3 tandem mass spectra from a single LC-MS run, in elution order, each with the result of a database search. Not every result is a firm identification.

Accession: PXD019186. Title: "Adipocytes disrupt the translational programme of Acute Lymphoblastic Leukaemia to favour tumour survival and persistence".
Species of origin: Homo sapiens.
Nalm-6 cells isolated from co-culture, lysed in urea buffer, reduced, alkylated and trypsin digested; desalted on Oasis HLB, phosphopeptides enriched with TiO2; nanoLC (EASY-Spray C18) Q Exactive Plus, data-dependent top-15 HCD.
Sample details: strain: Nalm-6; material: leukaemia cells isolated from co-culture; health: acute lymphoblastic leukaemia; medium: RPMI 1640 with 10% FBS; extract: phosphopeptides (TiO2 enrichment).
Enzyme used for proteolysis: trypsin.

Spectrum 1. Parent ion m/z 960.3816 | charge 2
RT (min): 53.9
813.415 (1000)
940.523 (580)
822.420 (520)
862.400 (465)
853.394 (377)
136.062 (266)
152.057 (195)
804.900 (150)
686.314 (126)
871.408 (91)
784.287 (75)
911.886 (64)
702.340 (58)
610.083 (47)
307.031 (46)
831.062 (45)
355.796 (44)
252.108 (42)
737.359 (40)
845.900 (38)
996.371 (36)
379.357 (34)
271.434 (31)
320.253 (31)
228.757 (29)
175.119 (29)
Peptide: no confident match

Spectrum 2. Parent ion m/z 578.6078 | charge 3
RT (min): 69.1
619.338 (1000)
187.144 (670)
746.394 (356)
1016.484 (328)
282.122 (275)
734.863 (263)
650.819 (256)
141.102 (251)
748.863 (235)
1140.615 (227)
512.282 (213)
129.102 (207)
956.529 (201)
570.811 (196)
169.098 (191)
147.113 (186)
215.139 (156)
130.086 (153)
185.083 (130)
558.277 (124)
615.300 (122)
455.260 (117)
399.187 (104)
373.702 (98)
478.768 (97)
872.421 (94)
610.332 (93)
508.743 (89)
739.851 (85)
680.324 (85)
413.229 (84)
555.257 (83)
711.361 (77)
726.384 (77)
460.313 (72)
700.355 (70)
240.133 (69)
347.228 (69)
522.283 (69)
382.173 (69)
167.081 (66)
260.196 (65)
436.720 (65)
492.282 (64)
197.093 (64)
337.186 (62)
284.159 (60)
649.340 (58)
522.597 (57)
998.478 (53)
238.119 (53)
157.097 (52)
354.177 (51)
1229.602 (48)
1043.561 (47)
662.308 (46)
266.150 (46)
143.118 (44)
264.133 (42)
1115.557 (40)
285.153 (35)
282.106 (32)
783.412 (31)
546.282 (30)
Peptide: unidentified

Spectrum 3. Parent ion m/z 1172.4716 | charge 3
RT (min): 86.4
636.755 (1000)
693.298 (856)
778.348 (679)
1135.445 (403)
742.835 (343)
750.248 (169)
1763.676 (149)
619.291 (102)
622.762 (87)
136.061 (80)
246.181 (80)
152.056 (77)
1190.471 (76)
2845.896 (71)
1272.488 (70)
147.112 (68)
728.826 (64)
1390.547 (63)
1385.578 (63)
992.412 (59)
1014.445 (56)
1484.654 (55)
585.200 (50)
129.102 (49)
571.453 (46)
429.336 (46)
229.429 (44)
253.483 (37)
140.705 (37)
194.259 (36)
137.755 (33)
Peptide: none found